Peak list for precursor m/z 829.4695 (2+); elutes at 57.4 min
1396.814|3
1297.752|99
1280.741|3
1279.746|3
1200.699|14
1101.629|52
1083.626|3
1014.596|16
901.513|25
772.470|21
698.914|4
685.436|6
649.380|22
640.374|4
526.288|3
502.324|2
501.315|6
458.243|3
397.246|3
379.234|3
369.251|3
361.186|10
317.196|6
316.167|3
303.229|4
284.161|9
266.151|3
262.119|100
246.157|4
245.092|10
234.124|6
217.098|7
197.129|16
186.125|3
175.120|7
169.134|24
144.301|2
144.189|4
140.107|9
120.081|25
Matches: {"FNVPVSLESK[Propionyl]K[Propionyl]AAR": 0.90}
PTMs: propionylation on K10 and propionylation on K11 | Formula: C75H124N20O22 | Error: +2.7 ppm | Intensity explained: 93% | Bond coverage: 12 of 13 | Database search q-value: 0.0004 | Protein match: SAP domain-containing ribonucleoprotein (SARNP, P82979) | Stretches of unproven order: F1-N2
Marked peaks: immonium F = 120.081, int. VP-CO = 169.134, y(1) = 175.120, int. VP = 197.129, a(2) = 234.124, b(2)-NH3 = 245.092, y(2) = 246.157, b(2) = 262.119, int. PVS-H2O = 266.151, int. PVS = 284.161, y(3) = 317.196, b(3) = 361.186, int. K[Propionyl]K[Propionyl] = 369.251, int. PVSL = 397.246, b(4) = 458.243, y(4) = 501.315, int. PVSLE = 526.288, y(11)-H2O 2+ = 640.374, y(11) 2+ = 649.380, y(5) = 685.436, y(12) 2+ = 698.914, y(6) = 772.470, y(7) = 901.513, y(8) = 1014.596, y(9)-H2O = 1083.626, y(9) = 1101.629, y(10) = 1200.699, y(11)-H2O = 1279.746, y(11)-H2O iso1 = 1280.741, y(11) = 1297.752, y(12) = 1396.814

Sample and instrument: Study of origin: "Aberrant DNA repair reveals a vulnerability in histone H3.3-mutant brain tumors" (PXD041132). Sample: Homo sapiens. Sample details: strain: U2OS; material: cells (histone gel bands from total extract). Protease: trypsin. Precursors were fragmented using HCD; instrument: Q Exactive HF.